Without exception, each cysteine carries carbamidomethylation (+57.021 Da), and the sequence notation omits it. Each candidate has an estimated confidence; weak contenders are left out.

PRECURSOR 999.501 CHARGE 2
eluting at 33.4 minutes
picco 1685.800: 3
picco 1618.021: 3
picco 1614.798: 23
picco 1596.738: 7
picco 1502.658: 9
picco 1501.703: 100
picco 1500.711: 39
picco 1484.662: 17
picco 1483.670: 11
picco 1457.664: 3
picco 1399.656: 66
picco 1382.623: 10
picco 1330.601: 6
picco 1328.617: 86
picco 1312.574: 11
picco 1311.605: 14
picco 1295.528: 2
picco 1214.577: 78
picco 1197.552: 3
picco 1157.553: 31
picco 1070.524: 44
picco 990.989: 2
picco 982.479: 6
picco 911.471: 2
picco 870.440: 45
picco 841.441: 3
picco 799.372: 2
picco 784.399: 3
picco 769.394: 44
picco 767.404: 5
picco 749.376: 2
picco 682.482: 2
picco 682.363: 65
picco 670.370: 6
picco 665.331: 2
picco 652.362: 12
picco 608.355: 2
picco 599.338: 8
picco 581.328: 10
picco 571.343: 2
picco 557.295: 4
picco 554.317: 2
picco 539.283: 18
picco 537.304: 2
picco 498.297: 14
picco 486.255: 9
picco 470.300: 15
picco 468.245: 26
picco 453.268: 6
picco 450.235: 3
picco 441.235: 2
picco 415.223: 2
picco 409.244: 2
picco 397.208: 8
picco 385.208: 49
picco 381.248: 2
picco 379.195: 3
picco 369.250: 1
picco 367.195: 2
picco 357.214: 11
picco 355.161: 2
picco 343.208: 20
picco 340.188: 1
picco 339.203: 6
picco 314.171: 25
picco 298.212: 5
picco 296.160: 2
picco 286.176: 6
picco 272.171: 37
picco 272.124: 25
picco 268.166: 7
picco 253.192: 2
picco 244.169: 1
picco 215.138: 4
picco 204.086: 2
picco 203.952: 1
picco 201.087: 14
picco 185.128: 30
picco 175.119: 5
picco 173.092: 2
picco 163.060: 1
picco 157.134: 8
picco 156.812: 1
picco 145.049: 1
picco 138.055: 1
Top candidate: LAEALTANGSAETSPNQAPR - 99%
Matched intensity: 73% | Bonds covered: 15 of 19 | From protein: Uncharacterized protein (SMACR_06486, A0A8S8ZIV4) | Observed mass: 1996.987 Da
Ions assigned: y13 (1328.617), y12 (1214.577), y14 (1399.656), y6 (682.363), b4 (385.208), y8 (870.440), y10 (1070.524), y7 (769.394), y15 (1500.711), y2 (272.171), y11 (1157.553), b2 (185.128), int. AEA (272.124), b3 (314.171), y3 (343.208), y15-NH3 M+1 (1484.662), a5 (470.300), int. AE (201.087), b5 (498.297), b7-H2O (652.362), a4 (357.214), y15-NH3 (1483.670), y14-NH3 (1382.623), b6-H2O (581.328), a2 (157.134), b6 (599.338), a3 (286.176), b11-NH3 (982.479), b7 (670.370), y1 (175.119), int. LT (215.138), y12-NH3 (1197.552), b9 (841.441), b4-H2O (367.195), parent-NH3^2+ (990.989), b3-H2O (296.160), y6-NH3 (665.331), int. TA (173.092), a6 (571.343)

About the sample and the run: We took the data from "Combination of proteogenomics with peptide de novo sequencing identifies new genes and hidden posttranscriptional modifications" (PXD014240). The sample was obtained from Sordaria macrospora. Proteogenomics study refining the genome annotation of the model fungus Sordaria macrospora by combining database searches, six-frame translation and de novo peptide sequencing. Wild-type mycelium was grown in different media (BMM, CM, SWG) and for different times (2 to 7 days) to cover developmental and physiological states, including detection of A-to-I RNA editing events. Experimental condition: strain: R19027 (wild type); genotype: wild type; genome: PRJNA391581; material: mycelium; time: 7 days; medium: BMM liquid medium; method: trypsin digestion, pH 8. The sample was digested using trypsin.